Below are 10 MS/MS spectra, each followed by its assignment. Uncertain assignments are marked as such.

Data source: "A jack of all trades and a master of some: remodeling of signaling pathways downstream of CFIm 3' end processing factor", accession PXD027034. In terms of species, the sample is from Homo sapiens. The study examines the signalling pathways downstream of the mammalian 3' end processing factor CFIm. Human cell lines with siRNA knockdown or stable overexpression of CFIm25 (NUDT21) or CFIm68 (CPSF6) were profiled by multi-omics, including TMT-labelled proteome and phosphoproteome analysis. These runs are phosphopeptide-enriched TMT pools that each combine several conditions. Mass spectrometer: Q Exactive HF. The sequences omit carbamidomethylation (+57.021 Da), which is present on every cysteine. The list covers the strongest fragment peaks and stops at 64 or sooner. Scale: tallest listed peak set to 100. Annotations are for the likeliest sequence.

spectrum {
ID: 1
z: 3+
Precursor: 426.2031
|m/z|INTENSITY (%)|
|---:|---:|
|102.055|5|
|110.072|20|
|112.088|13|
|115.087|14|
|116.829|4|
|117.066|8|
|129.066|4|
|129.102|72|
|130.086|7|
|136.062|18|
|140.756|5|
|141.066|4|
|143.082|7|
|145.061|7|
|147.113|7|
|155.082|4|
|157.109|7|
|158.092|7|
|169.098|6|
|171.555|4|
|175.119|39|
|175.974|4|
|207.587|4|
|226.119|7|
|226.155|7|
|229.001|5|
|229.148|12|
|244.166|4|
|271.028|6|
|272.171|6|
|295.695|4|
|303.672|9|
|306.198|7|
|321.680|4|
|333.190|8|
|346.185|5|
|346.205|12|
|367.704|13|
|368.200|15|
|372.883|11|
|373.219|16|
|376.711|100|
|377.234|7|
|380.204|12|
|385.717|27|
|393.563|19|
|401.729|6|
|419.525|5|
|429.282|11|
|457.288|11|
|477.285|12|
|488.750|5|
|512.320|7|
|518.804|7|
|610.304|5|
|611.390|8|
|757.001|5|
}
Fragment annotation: nothing assigned
ID: not identified

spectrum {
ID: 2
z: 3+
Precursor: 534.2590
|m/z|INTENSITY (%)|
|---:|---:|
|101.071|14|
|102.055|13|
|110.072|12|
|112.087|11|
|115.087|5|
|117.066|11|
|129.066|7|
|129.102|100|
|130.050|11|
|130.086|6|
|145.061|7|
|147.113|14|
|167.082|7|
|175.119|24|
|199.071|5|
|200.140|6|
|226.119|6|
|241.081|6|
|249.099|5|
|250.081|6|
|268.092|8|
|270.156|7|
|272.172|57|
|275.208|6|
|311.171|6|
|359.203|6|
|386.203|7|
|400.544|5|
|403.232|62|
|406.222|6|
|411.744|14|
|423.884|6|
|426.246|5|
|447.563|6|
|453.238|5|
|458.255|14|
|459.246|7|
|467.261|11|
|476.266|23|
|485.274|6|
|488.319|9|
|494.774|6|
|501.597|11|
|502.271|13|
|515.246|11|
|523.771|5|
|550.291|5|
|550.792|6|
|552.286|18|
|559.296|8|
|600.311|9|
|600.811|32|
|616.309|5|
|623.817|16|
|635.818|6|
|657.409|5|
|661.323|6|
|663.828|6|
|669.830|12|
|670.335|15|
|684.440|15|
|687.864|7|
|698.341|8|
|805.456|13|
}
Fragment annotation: nothing assigned
ID: unidentified

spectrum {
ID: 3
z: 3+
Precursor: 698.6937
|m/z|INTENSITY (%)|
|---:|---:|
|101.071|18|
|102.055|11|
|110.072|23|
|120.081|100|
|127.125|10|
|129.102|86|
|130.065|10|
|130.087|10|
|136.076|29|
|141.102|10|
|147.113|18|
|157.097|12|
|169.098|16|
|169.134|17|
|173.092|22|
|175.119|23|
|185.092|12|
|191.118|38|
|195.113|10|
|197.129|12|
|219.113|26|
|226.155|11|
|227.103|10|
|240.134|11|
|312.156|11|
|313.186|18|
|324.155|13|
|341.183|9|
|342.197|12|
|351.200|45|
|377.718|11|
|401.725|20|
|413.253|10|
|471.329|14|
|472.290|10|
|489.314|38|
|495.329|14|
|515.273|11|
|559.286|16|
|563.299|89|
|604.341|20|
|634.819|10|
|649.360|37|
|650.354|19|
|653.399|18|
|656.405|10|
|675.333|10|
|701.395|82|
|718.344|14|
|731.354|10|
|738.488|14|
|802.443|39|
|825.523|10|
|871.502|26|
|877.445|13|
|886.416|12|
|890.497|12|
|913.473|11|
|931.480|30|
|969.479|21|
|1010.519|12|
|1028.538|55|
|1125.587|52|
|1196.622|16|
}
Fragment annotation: 102.055 Imm-E; 120.081 Imm-F; 141.102 internal AP-28; 169.098 internal AP; 175.119 y1; 191.118 a2; 195.113 internal PP; 219.113 b2; 227.103 internal PE; 324.155 internal PPE; 342.197 y6-18(2+); 351.200 y6(2+); 401.725 y7(2+); 472.290 y4-17; 489.314 y4; 559.286 b6-98; 563.299 y10(2+); 604.341 y5; 701.395 y6; 802.443 y7; 871.502 b9-98; 913.473 y8-18; 931.480 y8; 969.479 b9; 1010.519 y9-18; 1028.538 y9; 1125.587 y10; 1196.622 y11
ID: FASAS(+79.97)IKIAPPETPDSKVR (confidence 55%); else FAS(+79.97)ASIKIAPPETPDSKVR (confidence 45%)
Taxon: Homo sapiens

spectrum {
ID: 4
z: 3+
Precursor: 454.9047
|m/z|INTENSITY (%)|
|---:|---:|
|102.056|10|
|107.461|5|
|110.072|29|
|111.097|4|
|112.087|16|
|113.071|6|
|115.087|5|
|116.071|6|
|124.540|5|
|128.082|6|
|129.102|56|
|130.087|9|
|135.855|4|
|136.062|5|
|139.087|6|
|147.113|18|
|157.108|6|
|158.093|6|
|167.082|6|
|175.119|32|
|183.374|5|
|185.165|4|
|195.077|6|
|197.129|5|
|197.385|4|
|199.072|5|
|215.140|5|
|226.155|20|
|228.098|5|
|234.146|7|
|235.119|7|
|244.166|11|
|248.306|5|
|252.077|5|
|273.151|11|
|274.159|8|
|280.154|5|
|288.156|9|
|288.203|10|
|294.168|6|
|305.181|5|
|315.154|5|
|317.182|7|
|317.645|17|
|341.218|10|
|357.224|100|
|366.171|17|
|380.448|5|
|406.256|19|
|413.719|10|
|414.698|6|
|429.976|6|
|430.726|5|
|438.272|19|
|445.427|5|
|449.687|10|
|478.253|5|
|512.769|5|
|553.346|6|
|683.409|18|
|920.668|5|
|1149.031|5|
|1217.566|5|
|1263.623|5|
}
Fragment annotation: 112.087 Imm-R-17; 129.102 b2(2+); 157.108 y1-18; 158.093 y1-17; 175.119 y1; 288.203 y2; 317.182 b6(2+); 357.224 y3-98; 1217.566 y10-17
ID: KKAAAYM(+15.99)KS(+79.97)LR (confidence 65%); else KKAAAY(+79.97)M(+15.99)KSLR (confidence 30%)
Taxon: Homo sapiens

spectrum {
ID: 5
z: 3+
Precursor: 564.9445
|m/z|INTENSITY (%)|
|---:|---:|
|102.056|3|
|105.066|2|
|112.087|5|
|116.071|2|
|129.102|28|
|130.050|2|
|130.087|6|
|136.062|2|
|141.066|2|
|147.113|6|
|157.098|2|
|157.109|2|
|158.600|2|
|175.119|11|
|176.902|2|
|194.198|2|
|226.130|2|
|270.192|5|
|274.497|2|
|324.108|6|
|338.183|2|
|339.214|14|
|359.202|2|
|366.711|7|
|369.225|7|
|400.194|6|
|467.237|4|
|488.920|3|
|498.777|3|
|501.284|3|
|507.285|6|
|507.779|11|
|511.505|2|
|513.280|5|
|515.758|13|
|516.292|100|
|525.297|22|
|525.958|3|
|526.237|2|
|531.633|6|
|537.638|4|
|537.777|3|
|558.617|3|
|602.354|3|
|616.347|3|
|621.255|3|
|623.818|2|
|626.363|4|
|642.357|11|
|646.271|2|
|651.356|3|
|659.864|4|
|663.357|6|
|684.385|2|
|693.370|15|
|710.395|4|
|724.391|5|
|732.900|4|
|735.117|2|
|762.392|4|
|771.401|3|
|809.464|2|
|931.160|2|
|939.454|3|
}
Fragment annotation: nothing assigned
ID: no peptide assigned

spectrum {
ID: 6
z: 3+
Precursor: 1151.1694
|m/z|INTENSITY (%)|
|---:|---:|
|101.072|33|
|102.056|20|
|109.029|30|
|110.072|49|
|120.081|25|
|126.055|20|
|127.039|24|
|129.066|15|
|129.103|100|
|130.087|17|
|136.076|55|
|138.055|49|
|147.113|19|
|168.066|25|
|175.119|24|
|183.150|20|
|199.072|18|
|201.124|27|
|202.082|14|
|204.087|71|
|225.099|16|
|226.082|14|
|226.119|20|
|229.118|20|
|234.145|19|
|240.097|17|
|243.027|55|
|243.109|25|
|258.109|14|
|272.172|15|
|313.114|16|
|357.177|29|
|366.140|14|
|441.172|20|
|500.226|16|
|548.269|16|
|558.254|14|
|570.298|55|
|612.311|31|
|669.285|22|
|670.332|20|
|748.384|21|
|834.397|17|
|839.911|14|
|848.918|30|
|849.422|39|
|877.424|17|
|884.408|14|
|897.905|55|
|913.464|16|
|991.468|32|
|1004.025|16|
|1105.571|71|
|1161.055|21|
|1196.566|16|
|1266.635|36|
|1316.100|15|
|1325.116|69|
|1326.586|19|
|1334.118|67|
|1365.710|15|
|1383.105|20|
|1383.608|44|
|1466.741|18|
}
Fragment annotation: nothing assigned
ID: not identified

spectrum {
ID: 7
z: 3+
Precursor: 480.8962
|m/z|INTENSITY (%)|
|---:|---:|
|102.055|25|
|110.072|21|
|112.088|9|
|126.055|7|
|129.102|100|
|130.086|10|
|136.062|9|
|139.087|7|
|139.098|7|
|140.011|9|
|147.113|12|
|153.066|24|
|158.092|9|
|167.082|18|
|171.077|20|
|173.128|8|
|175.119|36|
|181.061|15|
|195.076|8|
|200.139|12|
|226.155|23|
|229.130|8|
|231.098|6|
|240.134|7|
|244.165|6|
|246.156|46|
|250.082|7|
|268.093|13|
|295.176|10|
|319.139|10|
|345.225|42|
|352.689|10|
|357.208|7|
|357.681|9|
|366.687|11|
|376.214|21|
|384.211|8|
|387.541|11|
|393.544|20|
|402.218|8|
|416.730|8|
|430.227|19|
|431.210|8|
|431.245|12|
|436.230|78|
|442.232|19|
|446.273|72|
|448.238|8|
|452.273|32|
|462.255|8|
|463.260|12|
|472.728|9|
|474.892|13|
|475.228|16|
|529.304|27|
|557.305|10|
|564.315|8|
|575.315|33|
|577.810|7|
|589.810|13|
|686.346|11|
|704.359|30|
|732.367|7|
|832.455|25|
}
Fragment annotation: 102.055 a1; 112.088 Imm-R-17; 158.092 y1-17; 175.119 y1; 229.130 y2-17; 246.156 y2; 345.225 y3; 416.730 y7(2+); 446.273 y4; 448.238 parent-98(3+); 474.892 parent-18(3+); 475.228 parent-18(3+) 13C; 529.304 y9(2+); 557.305 y5-18; 575.315 y5; 686.346 y6-18; 704.359 y6; 832.455 y7
ID: ESS(+79.97)PKKEETVAR (confidence 85%); else ES(+79.97)SPKKEETVAR (confidence 15%)
Modifications: phosphorylation on S3; Calculated monoisotopic mass: 1439.6657 Da; Mass error: +0.7 ppm; Taxon: Homo sapiens

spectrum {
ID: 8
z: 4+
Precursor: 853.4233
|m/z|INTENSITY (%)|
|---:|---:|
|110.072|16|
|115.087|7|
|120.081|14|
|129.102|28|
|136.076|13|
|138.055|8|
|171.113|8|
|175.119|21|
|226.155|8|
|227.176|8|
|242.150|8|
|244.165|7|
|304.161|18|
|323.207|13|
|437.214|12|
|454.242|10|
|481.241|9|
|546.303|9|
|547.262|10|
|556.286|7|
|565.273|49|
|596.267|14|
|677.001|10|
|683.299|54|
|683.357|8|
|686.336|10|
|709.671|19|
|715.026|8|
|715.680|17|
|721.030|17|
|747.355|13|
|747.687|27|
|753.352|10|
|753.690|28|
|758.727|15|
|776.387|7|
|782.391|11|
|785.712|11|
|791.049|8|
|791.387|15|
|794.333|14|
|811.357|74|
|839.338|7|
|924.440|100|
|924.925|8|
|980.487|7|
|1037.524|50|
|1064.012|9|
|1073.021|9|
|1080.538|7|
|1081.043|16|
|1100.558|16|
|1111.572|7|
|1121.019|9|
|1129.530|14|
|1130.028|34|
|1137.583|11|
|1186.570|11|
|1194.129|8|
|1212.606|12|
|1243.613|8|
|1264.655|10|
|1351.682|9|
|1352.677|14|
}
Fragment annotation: nothing assigned
ID: none found

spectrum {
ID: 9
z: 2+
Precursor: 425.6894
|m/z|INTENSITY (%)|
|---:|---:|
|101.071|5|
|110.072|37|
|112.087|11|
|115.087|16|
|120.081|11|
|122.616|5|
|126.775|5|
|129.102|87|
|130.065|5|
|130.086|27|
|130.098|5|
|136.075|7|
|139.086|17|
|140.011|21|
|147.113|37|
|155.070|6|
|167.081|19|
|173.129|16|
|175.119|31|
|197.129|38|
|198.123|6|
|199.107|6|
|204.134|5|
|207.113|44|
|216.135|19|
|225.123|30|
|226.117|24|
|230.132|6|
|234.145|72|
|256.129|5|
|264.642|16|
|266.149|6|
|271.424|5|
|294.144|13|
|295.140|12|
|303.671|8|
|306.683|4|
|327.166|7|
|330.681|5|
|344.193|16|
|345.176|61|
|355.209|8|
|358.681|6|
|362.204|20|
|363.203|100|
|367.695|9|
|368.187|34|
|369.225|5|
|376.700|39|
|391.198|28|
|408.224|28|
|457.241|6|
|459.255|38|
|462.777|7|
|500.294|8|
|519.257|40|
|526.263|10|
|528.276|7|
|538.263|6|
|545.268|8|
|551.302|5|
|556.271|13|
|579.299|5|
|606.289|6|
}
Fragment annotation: 120.081 Imm-F; 129.102 y1-18; 130.086 y1-17; 147.113 y1; 198.123 b2-18; 199.107 b2-17; 216.135 b2; 226.117 y4-17(2+); 234.145 y2; 363.203 y3-18; 376.700 parent-98(2+); 519.257 b5-98; 606.289 b6-98
ID: KSS(+79.97)SFSK (confidence 40%); else KS(+79.97)SSFSK (confidence 40%); else KSSS(+79.97)FSK (confidence 15%)
Taxon: Homo sapiens

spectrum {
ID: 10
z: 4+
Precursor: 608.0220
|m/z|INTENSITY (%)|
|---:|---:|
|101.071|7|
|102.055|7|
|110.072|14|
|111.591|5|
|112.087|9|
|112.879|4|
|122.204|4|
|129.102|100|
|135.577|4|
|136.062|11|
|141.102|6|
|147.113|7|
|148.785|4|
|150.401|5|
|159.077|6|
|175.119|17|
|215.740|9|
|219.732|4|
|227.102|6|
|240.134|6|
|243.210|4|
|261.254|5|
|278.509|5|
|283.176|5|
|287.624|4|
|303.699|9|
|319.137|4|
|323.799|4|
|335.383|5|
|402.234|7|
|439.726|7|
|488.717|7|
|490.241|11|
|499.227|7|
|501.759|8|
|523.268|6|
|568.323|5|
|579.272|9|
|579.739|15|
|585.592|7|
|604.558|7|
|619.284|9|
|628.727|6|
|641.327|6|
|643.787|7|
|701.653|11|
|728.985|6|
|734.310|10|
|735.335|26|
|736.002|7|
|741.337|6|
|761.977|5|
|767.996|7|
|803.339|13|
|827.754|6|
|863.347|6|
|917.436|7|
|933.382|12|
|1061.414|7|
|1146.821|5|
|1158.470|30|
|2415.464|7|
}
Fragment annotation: nothing assigned
ID: no confident match